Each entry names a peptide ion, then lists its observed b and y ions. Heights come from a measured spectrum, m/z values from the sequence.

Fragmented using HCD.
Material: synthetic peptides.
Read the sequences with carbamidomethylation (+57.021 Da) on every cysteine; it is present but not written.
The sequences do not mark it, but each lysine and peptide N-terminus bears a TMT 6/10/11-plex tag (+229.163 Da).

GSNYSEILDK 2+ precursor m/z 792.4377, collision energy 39
```
1) 287.192   14 = b1
2) 374.224   12 = b2
3) 376.276   100 = y1
4) 488.267   24 = b3
5) 491.303   18 = y2
6) 604.387   17 = y3
7) 651.330   12 = b4
8) 717.471   10 = y4
9) 738.362   10 = b5
10) 846.513   4 = y5
11) 867.405   31 = b6
12) 933.545   6 = y6
13) 980.489   13 = b7
14) 1093.573   5 = b8
15) 1096.609   2 = y7
16) 1208.600   13 = b9
17) 1297.684   1 = y9
```

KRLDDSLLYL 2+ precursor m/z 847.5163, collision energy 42
```
1) 132.102   3 = y1
2) 295.165   11 = y2
3) 543.837   100 = b5²⁺
4) 587.353   32 = b6²⁺
5) 643.895   27 = b7²⁺
6) 700.437   15 = b8²⁺
7) 781.969   5 = b9²⁺
8) 971.640   4 = b4
9) 1086.667   10 = b5
10) 1173.699   2 = b6
11) 1286.783   5 = b7
```

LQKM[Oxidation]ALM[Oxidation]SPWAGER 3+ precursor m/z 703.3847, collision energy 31
```
1) 175.119   100 = y1
2) 343.254   33 = b1
3) 523.825   33 = b5²⁺
4) 580.367   67 = b6²⁺
5) 715.352   67 = y6
6) 802.384   33 = y7
```

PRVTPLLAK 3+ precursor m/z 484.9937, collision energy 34
```
1) 224.160   1 = y2²⁺
2) 242.166   10 = b2²⁺
3) 280.702   3 = y3²⁺
4) 291.700   2 = b3²⁺
5) 342.224   13 = b4²⁺
6) 376.276   42 = y1
7) 385.771   4 = y5²⁺
8) 390.750   8 = b5²⁺
9) 436.294   1 = y6²⁺
10) 447.313   100 = y2
11) 483.324   1 = b2
12) 503.834   35 = b7²⁺
13) 539.353   8 = b8²⁺
14) 560.397   49 = y3
15) 673.481   8 = y4
16) 683.440   5 = b4
17) 770.534   11 = y5
18) 871.581   2 = y6
19) 893.577   13 = b6
20) 1006.661   2 = b7
21) 1077.698   1 = b8
```

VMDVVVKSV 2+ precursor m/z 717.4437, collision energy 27
```
1) 329.239   50 = b1
2) 460.279   21 = b2
3) 562.376   23 = y3
4) 575.306   100 = b3
5) 615.388   80 = b7²⁺
6) 658.904   36 = b8²⁺
7) 661.445   27 = y4
8) 674.374   20 = b4
9) 760.513   20 = y5
10) 773.443   24 = b5
11) 859.581   73 = y6
12) 872.511   17 = b6
13) 974.608   12 = y7
14) 1105.649   33 = y8
```

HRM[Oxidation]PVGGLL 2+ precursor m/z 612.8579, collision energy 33
```
1) 132.102   16 = y1
2) 245.186   33 = y2
3) 359.229   10 = y4
4) 367.229   41 = b1
5) 433.747   53 = b5²⁺
6) 462.258   20 = b6²⁺
7) 490.768   45 = b7²⁺
8) 523.330   27 = b2
9) 547.311   100 = b8²⁺
10) 555.350   49 = y6
11) 858.487   14 = y8
```

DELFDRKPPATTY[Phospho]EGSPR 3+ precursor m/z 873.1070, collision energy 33
```
1) 175.119   25 = y1
2) 272.172   50 = y2
3) 345.197   27 = b1
4) 359.204   11 = y3
5) 416.225   41 = y4
6) 474.240   16 = b2
7) 503.264   16 = b6²⁺
8) 545.268   3 = y5
9) 587.324   5 = b3
10) 681.893   78 = b7²⁺
11) 730.419   7 = b8²⁺
12) 734.392   5 = b4
13) 806.900   6 = y12²⁺
14) 814.464   18 = b10²⁺
15) 849.419   71 = b5
16) 884.951   100 = y13²⁺
17) 990.393   8 = y8
18) 1005.520   8 = b6
19) 1037.027   5 = b13²⁺
20) 1101.548   19 = b14²⁺
21) 1137.062   15 = y17²⁺
22) 1158.483   6 = y10
23) 1173.575   9 = b16²⁺
24) 1222.101   12 = b17²⁺
25) 1255.535   36 = y11
```

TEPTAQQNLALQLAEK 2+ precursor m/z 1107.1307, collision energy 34
```
1) 331.218   22 = b1
2) 376.276   55 = y1
3) 460.260   100 = b2
4) 505.318   32 = y2
5) 557.313   4 = b3
6) 576.355   44 = y3
7) 658.361   16 = b4
8) 689.440   31 = y4
9) 729.398   23 = b5
10) 817.498   30 = y5
11) 857.457   23 = b6
12) 877.504   9 = y14²⁺
13) 930.582   28 = y6
14) 942.025   1 = y15²⁺
15) 985.515   14 = b7
16) 1001.619   28 = y7
17) 1099.558   17 = b8
18) 1114.703   11 = y8
19) 1212.642   17 = b9
20) 1228.746   14 = y9
21) 1283.679   20 = b10
22) 1356.805   12 = y10
23) 1396.763   13 = b11
24) 1484.863   7 = y11
25) 1524.822   9 = b12
26) 1555.901   5 = y12
27) 1637.906   5 = b13
28) 1656.948   1 = y13
29) 1708.943   3 = b14
30) 1754.001   14 = y14
31) 1837.986   3 = b15
```

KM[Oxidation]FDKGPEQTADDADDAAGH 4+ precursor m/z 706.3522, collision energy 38
```
1) 156.077   100 = y1
2) 213.098   53 = y2
3) 284.135   16 = y3
4) 294.218   4 = b1²⁺
5) 355.172   11 = y4
6) 367.735   1 = b2²⁺
7) 470.199   6 = y5
8) 470.951   2 = b6³⁺
9) 498.783   7 = b4²⁺
10) 546.316   5 = b8³⁺
11) 585.226   3 = y6
12) 587.428   3 = b1
13) 589.002   8 = b9³⁺
14) 622.685   6 = b10³⁺
15) 646.364   5 = b11³⁺
16) 656.263   4 = y7
17) 677.412   1 = b5²⁺
18) 684.706   8 = b12³⁺
19) 723.048   17 = b13³⁺
20) 746.727   3 = b14³⁺
21) 771.290   3 = y8
22) 785.070   6 = b15³⁺
23) 818.970   2 = b8²⁺
24) 823.412   20 = b16³⁺
25) 847.091   4 = b17³⁺
26) 886.317   3 = y9
27) 957.354   2 = y10
28) 996.559   1 = b4
29) 1026.556   1 = b12²⁺
30) 1058.402   1 = y11
31) 1234.615   1 = b16²⁺
```

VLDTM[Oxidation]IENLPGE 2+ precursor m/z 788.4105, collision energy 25
```
1) 205.082   2 = y2
2) 302.135   100 = y3
3) 415.219   4 = y4
4) 557.350   2 = b3
5) 658.397   1 = b4
6) 805.433   8 = b5
7) 918.517   5 = b6
8) 1047.559   3 = b7
9) 1161.602   9 = b8
10) 1274.686   32 = b9
```

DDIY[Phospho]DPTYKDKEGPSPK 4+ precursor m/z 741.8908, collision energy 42
```
1) 237.168   2 = y2²⁺
2) 345.197   34 = b1
3) 376.276   19 = y1
4) 460.224   82 = b2
5) 473.328   61 = y2
6) 560.361   6 = y3
7) 573.308   25 = b3
8) 600.871   38 = y7²⁺
9) 612.699   7 = y10³⁺
10) 646.382   4 = y11³⁺
11) 657.413   16 = y4
12) 658.385   9 = y8²⁺
13) 678.733   100 = y12³⁺
14) 714.435   29 = y5
15) 770.050   2 = b13³⁺
16) 816.338   11 = b4
17) 837.014   3 = y9²⁺
18) 843.477   9 = y6
19) 882.910   6 = b10²⁺
20) 918.545   2 = y10²⁺
21) 931.365   74 = b5
22) 1017.596   4 = y12²⁺
23) 1315.762   2 = y8
```

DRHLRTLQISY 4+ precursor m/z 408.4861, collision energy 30
```
1) 182.081   33 = y1
2) 251.153   5 = b2²⁺
3) 269.113   7 = y2
4) 336.868   2 = b6³⁺
5) 345.197   5 = b1
6) 374.563   7 = b7³⁺
7) 417.249   100 = b8³⁺
8) 454.275   2 = b5²⁺
9) 454.944   24 = b9³⁺
10) 483.954   40 = b10³⁺
11) 501.298   1 = b2
12) 561.341   6 = b7²⁺
13) 625.370   36 = b8²⁺
14) 681.912   4 = b9²⁺
```

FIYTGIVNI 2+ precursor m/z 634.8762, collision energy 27
```
1) 132.102   5 = y1
2) 246.145   68 = y2
3) 345.213   16 = y3
4) 377.239   4 = b1
5) 490.323   7 = b2
6) 653.386   9 = b3
7) 754.434   9 = b4
8) 811.455   84 = b5
9) 924.539   100 = b6
10) 1023.608   62 = b7
11) 1137.651   9 = b8
```